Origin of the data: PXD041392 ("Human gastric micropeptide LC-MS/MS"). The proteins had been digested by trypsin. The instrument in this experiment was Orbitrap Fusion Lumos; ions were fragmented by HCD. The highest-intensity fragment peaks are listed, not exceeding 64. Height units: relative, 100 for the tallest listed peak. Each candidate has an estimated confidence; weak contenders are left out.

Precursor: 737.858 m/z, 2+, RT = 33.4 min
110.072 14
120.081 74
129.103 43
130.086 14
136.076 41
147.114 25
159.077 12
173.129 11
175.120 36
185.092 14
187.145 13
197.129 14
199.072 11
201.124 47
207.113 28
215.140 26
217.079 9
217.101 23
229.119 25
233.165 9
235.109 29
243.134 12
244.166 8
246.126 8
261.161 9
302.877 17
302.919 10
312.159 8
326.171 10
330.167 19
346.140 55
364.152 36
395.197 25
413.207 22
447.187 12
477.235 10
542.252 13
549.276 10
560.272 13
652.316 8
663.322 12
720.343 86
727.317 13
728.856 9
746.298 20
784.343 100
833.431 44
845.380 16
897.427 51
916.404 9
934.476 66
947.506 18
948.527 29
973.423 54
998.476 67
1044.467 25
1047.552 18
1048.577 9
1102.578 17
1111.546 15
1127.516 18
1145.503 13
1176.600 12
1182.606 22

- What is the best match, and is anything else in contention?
  FSELTLGNAM[Oxidation]GYR
Probability: 99%

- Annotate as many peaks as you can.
  175.120 y1
727.317 y6
784.343 y7
897.427 y8
998.476 y9
235.109 b2
364.152 b3
477.235 b4
549.276 y5-CH4SO
663.322 y6-CH4SO
720.343 y7-CH4SO
833.431 y8-CH4SO
934.476 y9-CH4SO
1176.600 y11-CH4SO
346.140 b3-H2O
560.272 b5-H2O
207.113 a2
728.856 precursor-H2O²⁺
330.167 int SEL
120.081 immonium F
136.076 immonium Y

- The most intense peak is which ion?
  The peak at m/z 784.343 comes from y7, that is, the last 7 residues (GNAMGYR), charge 1+.

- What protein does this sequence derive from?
  Potassium-transporting ATPase alpha chain 1 (ATP4A, P20648), residues 470 to 482.

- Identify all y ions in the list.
  y1, y6, y7, y8 and y9.